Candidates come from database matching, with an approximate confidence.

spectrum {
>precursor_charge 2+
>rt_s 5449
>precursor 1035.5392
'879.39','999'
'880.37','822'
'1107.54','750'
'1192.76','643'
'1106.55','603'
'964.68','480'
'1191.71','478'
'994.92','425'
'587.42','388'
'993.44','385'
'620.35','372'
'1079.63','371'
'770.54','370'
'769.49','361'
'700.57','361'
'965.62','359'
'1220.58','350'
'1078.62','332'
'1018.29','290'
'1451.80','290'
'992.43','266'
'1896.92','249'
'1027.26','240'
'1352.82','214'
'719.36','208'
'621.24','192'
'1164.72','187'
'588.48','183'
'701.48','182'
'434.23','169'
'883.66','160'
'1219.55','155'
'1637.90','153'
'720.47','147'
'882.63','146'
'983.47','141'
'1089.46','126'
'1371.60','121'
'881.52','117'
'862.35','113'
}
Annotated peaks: {"879.39": "y8", "1106.55": "y10", "964.68": "b4", "1191.71": "b6", "587.42": "b1", "620.35": "y6", "700.57": "b2", "965.62": "b4 isotope", "1078.62": "b5", "992.43": "y9", "719.36": "y7", "621.24": "y6 isotope", "588.48": "b1 isotope", "701.48": "b2 isotope", "434.23": "y4", "1219.55": "y11", "1089.46": "y10-NH3", "862.35": "y8-NH3"}
Rank 1: [TMT6plex]-K[TMT6plex]LC[Trioxidation]LNIC[Carbamidomethyl]VGESGDR
Conf.: 90%
Mods: a TMT 6/10/11-plex tag on the N-terminus, a TMT 6/10/11-plex tag on K1, trioxidation on C3 and carbamidomethylation on C7; Chemical formula: C79[13C]8H150N22[15N]2O29S2; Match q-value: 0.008; Protein: Large ribosomal subunit protein uL5 (RPL11, P62913); Position in protein: 19-32; Protein's organism: Homo sapiens; Residues the ladder does not order: G9-E10, S11-R14

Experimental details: Organism of origin: Homo sapiens. The sample: fraction: 17. Proteolysis was carried out with trypsin. Instrument and fragmentation method: Orbitrap Fusion Lumos, CID. Fragment m/z values are accurate only to about 0.5.